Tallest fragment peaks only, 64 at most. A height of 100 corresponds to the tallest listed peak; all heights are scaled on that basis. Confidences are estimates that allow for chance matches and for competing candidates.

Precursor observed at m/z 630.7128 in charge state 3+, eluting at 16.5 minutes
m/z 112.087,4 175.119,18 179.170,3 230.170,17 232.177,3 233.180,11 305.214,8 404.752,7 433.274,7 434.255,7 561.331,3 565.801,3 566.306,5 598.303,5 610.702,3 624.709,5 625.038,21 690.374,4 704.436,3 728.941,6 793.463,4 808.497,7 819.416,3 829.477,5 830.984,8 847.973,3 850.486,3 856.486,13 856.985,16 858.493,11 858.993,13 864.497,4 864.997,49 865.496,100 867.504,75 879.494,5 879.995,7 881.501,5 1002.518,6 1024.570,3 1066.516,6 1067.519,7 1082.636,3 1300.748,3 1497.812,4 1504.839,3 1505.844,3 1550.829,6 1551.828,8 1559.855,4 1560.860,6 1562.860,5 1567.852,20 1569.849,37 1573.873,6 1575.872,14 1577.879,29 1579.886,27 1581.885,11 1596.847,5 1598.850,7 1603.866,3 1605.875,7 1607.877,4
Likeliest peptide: (tmtpro)-EK(tmtpro)SESNK(tmtpro)R (high)
Modified residues: a TMTpro tag on the N-terminus, a TMTpro tag on K2 and a TMTpro tag on K7
Molecular formula: C62[13C]21H143N17[15N]6O25
Monoisotopic mass: 1889.1152 Da
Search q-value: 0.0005
Source protein: Chromobox protein homolog 5 (CBX5, P45973)
Position in protein: 83-90
Species: Homo sapiens
Precursor neutral mass: 1889.117 Da
Ions assigned:
m/z 112.087,4 [imm(R-NH3)] 175.119,18 [y1] 179.170,3 [?] 230.170,17 [?] 232.177,3 [?] 233.180,11 [?] 305.214,8 [cleaved tag] 404.752,7 [y4++] 433.274,7 [?] 434.255,7 [b1] 561.331,3 [?] 565.801,3 [?] 566.306,5 [?] 598.303,5 [?] 610.702,3 [?] 624.709,5 [parent-H2O+++] 625.038,21 [parent-NH3+++] 690.374,4 [?] 704.436,3 [y3-NH3] 728.941,6 [y7++] 793.463,4 [?] 808.497,7 [y4] 819.416,3 [?] 829.477,5 [?] 830.984,8 [?] 847.973,3 [?] 850.486,3 [?] 856.486,13 [?] 856.985,16 [?] 858.493,11 [?] 858.993,13 [?] 864.497,4 [?] 864.997,49 [?] 865.496,100 [?] 867.504,75 [?] 879.494,5 [?] 879.995,7 [?] 881.501,5 [?] 1002.518,6 [?] 1024.570,3 [y6] 1066.516,6 [?] 1067.519,7 [?] 1082.636,3 [b4] 1300.748,3 [?] 1497.812,4 [?] 1504.839,3 [?] 1505.844,3 [?] 1550.829,6 [?] 1551.828,8 [?] 1559.855,4 [?] 1560.860,6 [?] 1562.860,5 [?] 1567.852,20 [?] 1569.849,37 [?] 1573.873,6 [?] 1575.872,14 [?] 1577.879,29 [?] 1579.886,27 [?] 1581.885,11 [?] 1596.847,5 [?] 1598.850,7 [?] 1603.866,3 [?] 1605.875,7 [?] 1607.877,4 [?]

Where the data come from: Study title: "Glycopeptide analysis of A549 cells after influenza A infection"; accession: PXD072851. The sample: organism: Homo sapiens; influenza A virus; strain: A549; material: cells; fraction: F14. Enzyme: trypsin. The spectra were recorded with HCD fragmentation.